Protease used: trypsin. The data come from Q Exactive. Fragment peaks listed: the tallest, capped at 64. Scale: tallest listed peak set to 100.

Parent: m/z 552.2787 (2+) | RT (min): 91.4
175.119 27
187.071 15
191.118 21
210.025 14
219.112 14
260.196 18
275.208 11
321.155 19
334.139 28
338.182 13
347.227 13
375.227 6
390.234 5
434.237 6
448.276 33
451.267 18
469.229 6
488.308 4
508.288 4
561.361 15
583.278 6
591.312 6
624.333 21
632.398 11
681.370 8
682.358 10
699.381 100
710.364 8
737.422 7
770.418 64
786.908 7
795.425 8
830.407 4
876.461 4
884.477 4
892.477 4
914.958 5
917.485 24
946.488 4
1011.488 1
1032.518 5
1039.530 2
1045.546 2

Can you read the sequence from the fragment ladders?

In neutral form, the 2+ precursor at m/z 552.2787 has a mass of 1102.543 Da.

Series: y; read from: C-terminus; start: water plus a proton (19.018):
y1 175.119: +156.101 = R
y2 338.182: +163.063 = Y
y3 451.267: +113.085 = L/I
y5 699.381: +248.114 = possibly F + T
y6 770.418: +71.037 = A
y7 917.485: +147.067 = F
y8 1032.518: +115.033 = D
MH+ exceeds the last y ion by 71.03, corresponding to A

Beginning at a proton (1.007), read the b ions from the N-terminus:
b 187.071: +186.064 = possibly W, or A + D, or E + G
b 334.139: +147.068 = F

The steps fix ADFA[248.114]LYR, where a mass stands for residues that they leave open. L is written for L/I.

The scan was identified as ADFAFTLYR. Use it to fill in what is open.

The gap of 248.114 is FT, calculated 248.116.
The whole peptide comes to 1102.545 Da, against 1102.543 measured.

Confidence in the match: high
Peak annotations: 175.119 is y1 | 187.071 is b2 | 191.118 is internal-FA-CO | 219.112 is internal-FA | 321.155 is y2-NH3 | 334.139 is b3 | 338.182 is y2 | 434.237 is y3-NH3 | 451.267 is y3 | 681.370 is y5-H2O | 682.358 is y5-NH3 | 699.381 is y5 | 770.418 is y6 | 917.485 is y7 | 1032.518 is y8